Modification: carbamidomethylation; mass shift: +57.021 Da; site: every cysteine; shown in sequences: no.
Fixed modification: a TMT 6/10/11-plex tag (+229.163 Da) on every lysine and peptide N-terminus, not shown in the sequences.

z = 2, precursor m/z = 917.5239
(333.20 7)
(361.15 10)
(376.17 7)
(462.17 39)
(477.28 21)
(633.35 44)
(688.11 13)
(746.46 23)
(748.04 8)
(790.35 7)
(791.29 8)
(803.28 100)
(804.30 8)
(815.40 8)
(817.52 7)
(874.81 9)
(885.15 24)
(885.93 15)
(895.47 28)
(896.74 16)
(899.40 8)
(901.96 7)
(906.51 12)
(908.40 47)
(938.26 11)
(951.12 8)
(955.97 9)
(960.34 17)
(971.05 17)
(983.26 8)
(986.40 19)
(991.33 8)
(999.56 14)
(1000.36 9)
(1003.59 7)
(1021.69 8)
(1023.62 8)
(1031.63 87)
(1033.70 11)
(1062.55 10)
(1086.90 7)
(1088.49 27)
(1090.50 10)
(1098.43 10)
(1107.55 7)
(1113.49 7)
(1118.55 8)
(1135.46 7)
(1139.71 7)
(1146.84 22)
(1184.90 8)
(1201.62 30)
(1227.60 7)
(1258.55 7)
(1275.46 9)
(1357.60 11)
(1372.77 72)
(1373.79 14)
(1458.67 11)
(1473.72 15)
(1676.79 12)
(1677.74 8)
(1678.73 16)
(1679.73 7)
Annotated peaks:
- 376.17: y1 +K
- 477.28: y2 +T
- 633.35: y4 +GV
- 746.46: y5 +I
- 817.52: y6 +A
- 1031.63: y8 +LT
- 1146.84: y9 +D
- 1372.77: y11 +PE
- 1473.72: y12 +T
- 361.15: b1 +M
- 462.17: b2 +T
- 803.28: b5 +PED
- 1088.49: b8 +LTA
- 1201.62: b9 +I
- 1258.55: b10 +G
- 1357.60: b11 +V
- 1458.67: b12 +T
- 333.20: a1
- 908.40: parent-H2O++
- 804.30: b5 M+1
- 1373.79: y11 M+1
Top hit: MTPEDLTAIGVTK
Confidence: secure, 99%
PTMs: only the fixed ones | Molecular formula: C75[13C]8H142N16[15N]2O25S | Calculated monoisotopic mass: 1833.0323 Da | Share of listed intensity explained: 57% | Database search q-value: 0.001 | Order taken from the database: P3-E4, L6-T7

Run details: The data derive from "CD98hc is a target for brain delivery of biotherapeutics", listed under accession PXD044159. The sample derives from Homo sapiens. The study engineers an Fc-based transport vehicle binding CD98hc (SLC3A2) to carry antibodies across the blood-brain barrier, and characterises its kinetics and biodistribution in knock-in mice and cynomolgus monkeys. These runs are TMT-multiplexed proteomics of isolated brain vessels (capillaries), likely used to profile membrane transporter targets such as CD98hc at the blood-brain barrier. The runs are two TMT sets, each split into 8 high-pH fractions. Cleavage enzyme: trypsin. MS instrument: Orbitrap Fusion | fragmentation: CID. The fragment scans are low resolution (about ±0.5 m/z).